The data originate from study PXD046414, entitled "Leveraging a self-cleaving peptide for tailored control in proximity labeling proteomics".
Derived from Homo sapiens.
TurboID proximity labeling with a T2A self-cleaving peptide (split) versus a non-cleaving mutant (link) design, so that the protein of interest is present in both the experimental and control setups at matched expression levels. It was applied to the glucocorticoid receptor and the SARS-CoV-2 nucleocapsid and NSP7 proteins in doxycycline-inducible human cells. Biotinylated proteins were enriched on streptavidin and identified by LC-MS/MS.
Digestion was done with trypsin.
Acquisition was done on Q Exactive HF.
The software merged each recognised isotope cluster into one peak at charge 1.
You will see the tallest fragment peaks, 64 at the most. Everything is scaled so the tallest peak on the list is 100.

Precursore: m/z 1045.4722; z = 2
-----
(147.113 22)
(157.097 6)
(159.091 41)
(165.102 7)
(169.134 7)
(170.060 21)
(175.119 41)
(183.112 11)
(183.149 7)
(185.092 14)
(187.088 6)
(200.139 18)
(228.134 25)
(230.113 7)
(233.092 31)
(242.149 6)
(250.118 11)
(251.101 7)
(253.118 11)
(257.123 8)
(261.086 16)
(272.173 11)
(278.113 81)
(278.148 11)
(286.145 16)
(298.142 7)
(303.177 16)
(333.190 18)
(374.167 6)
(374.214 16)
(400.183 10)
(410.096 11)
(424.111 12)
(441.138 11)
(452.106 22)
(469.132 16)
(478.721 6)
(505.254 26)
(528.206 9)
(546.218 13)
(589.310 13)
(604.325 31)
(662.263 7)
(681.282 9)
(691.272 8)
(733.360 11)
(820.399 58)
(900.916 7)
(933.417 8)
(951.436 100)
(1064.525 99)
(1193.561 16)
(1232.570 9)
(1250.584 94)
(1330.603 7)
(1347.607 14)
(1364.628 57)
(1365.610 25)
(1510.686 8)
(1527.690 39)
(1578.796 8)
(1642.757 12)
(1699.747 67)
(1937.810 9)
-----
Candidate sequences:
1. YNLGDYNGEIMSEVMAQR - 99%
Mods: none; Elemental formula: C88H136N24O31S2; Error: +2.6 ppm; Cleavages seen: 15 of 17; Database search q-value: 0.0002; Protein: Enhancer of polycomb homolog 1 (EPC1, Q9H2F5); Location: 273-290; Species: Homo sapiens; Measured neutral mass: 2088.930 Da; Order taken from the database: Y1-N2, G4-D5
Peak identities:
-----
(147.113 22) "n/a"
(157.097 6) "n/a"
(159.091 41) "n/a"
(165.102 7) "n/a"
(169.134 7) "n/a"
(170.060 21) "n/a"
(175.119 41) "y1"
(183.112 11) "n/a"
(183.149 7) "n/a"
(185.092 14) "n/a"
(187.088 6) "n/a"
(200.139 18) "int(NL-CO)"
(228.134 25) "int(NL)"
(230.113 7) "n/a"
(233.092 31) "n/a"
(242.149 6) "n/a"
(250.118 11) "a2"
(251.101 7) "n/a"
(253.118 11) "n/a"
(257.123 8) "n/a"
(261.086 16) "b2-NH3"
(272.173 11) "n/a"
(278.113 81) "b2"
(278.148 11) "n/a"
(286.145 16) "n/a"
(298.142 7) "n/a"
(303.177 16) "y2"
(333.190 18) "n/a"
(374.167 6) "b3-NH3"
(374.214 16) "y3"
(400.183 10) "int(NLGD)"
(410.096 11) "n/a"
(424.111 12) "n/a"
(441.138 11) "n/a"
(452.106 22) "n/a"
(469.132 16) "n/a"
(478.721 6) "n/a"
(505.254 26) "y4"
(528.206 9) "n/a"
(546.218 13) "b5-NH3"
(589.310 13) "n/a"
(604.325 31) "y5"
(662.263 7) "n/a"
(681.282 9) "n/a"
(691.272 8) "n/a"
(733.360 11) "y6"
(820.399 58) "y7"
(900.916 7) "n/a"
(933.417 8) "y8-H2O"
(951.436 100) "y8"
(1064.525 99) "y9"
(1193.561 16) "y10"
(1232.570 9) "y11-H2O"
(1250.584 94) "y11"
(1330.603 7) "n/a"
(1347.607 14) "y12-NH3"
(1364.628 57) "y12"
(1365.610 25) "n/a"
(1510.686 8) "n/a"
(1527.690 39) "y13"
(1578.796 8) "n/a"
(1642.757 12) "n/a"
(1699.747 67) "y15"
(1937.810 9) "n/a"
-----